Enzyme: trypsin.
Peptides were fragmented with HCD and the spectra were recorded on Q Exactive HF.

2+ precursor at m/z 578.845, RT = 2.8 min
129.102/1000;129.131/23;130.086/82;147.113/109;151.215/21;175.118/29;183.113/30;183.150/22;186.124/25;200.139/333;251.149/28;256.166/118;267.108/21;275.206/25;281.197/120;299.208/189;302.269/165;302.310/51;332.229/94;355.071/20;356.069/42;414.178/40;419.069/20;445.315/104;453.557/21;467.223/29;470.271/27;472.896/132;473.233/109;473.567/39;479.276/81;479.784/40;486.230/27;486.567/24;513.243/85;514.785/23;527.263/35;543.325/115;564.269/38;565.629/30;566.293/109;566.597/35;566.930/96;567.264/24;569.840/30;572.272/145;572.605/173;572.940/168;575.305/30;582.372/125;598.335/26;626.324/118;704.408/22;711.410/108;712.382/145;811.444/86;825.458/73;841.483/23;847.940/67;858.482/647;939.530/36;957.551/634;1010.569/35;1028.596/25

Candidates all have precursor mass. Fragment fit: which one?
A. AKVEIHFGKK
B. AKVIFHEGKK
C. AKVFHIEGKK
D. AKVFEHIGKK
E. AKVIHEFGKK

D, which is AKVFEHIGKK. b and y ions matched to peaks: 11 for A, 12 for B, 12 for C, 15 for D and 11 for E.

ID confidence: near certain
Fragment assignments: 129.102: y1-H2O, 130.086: y1-NH3, 147.113: y1, 183.113: b2-NH3, 186.124: internal GK, 200.139: b2, 251.149: internal HI, 267.108: internal EH, 275.206: y2, 281.197: b3-H2O, 299.208: b3, 332.229: y3, 414.178: internal FEH, 445.315: y4, 470.271: y8-H2O²⁺, 479.276: y8²⁺, 513.243: internal VFEH, 527.263: internal FEHI, 543.325: y9²⁺, 569.840: p-H2O²⁺, 582.372: y5, 711.410: y6, 712.382: b6, 825.458: b7, 858.482: y7, 939.530: y8-H2O, 957.551: y8, 1010.569: b9